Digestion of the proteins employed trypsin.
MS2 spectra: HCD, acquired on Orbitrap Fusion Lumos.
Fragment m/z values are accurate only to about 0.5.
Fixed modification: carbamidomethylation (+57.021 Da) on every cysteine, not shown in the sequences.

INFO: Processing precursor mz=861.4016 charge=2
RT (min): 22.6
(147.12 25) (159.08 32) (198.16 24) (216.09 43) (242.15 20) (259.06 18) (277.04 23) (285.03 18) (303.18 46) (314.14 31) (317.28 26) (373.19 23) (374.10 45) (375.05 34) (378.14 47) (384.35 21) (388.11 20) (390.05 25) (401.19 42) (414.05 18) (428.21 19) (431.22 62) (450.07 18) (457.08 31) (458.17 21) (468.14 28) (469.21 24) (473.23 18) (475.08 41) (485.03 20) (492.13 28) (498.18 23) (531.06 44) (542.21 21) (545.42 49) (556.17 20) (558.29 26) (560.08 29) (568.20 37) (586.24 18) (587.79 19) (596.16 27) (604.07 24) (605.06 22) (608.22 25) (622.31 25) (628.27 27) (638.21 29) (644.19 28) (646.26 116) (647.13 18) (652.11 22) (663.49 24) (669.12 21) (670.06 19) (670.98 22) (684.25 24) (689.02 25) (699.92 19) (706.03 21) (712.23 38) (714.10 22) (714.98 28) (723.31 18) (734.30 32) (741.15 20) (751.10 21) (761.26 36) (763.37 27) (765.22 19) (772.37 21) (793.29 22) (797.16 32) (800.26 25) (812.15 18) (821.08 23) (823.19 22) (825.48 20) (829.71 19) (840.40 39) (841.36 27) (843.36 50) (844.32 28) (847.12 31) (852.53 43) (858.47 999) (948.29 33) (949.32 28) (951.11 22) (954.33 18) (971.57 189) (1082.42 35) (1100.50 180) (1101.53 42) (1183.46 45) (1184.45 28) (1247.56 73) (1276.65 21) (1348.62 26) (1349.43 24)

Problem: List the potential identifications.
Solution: ASTNTM[Oxidation]ELPDTNGAGVK
P(correct): 99%

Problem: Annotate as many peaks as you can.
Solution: 147.12 (y1), 159.08 (b2), 303.18 (y3), 431.22 (y5), 457.08 (b5-H2O), 475.08 (b5), 545.42 (y6), 604.07 (b6-H2O), 622.31 (b6), 628.27 (y7-H2O), 646.26 (y7), 647.13 (y7 iso1), 734.30 (b7-NH3), 751.10 (b7), 761.26 (y8), 840.40 (y9-H2O), 858.47 (y9), 971.57 (y10), 1082.42 (y11-H2O), 1100.50 (y11), 1101.53 (y11 iso1), 1247.56 (y12)

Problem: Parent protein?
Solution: Leucine zipper protein 1 (LUZP1, Q86V48, Homo sapiens), residues 723 to 739.